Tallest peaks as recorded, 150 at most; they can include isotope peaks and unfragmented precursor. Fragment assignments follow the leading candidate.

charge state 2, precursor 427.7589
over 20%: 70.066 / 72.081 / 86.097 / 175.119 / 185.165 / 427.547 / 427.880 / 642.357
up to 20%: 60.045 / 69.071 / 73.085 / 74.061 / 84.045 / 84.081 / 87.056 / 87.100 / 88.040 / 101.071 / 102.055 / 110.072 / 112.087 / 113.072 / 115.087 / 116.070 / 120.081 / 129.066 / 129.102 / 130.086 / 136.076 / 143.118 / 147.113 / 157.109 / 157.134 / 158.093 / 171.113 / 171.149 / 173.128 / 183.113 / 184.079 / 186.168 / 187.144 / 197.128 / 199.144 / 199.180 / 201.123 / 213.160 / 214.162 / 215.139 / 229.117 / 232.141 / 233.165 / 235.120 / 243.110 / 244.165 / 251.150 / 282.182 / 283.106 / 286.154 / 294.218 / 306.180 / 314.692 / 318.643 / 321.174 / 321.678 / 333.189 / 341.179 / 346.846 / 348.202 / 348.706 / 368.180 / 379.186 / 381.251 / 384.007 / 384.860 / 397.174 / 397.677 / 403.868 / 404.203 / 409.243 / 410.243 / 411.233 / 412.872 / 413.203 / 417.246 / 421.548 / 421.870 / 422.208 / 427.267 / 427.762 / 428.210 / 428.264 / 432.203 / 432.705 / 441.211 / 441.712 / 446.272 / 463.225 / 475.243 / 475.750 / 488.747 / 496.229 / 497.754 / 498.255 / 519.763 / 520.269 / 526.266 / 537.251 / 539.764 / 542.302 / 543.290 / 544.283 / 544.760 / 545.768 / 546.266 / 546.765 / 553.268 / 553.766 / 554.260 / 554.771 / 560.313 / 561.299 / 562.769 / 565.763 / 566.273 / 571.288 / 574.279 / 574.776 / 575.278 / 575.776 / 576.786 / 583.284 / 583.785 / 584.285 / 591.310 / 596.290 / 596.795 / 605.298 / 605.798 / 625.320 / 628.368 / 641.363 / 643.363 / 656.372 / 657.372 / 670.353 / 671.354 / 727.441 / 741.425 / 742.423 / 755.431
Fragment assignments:
m/z 72.081: imm. V
m/z 73.085: imm. V 13C
m/z 74.061: imm. T
m/z 86.097: imm. L/I
m/z 87.100: imm. L/I 13C
m/z 112.087: imm. R-NH3
m/z 157.109: y1-H2O
m/z 158.093: y1-NH3
m/z 171.149: internal-VV-CO
m/z 175.119: y1
m/z 185.165: a2
m/z 186.168: a2 13C
m/z 187.144: internal-LT-CO
m/z 197.128: internal-LT-H2O
m/z 199.144: internal-VV
m/z 213.160: b2
m/z 214.162: b2 13C
m/z 215.139: internal-LT
m/z 232.141: y2
m/z 294.218: b3-H2O
m/z 333.189: y3
m/z 381.251: a4
m/z 409.243: b4
m/z 427.762: p++
m/z 428.264: y4-H2O
m/z 446.272: y4
m/z 526.266: y5-NH3
m/z 543.290: y5
m/z 642.357: y6
m/z 643.363: y6 13C
m/z 741.425: y7
m/z 742.423: y7 13C
Plausible peptides:
- IVVN(-17.03)LTGR | moderate
Neutral mass: 853.503 Da

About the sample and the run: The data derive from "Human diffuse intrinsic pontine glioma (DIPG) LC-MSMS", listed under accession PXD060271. Source organism: Homo sapiens. For digestion, trypsin was used. Acquisition: HCD on Q Exactive HF.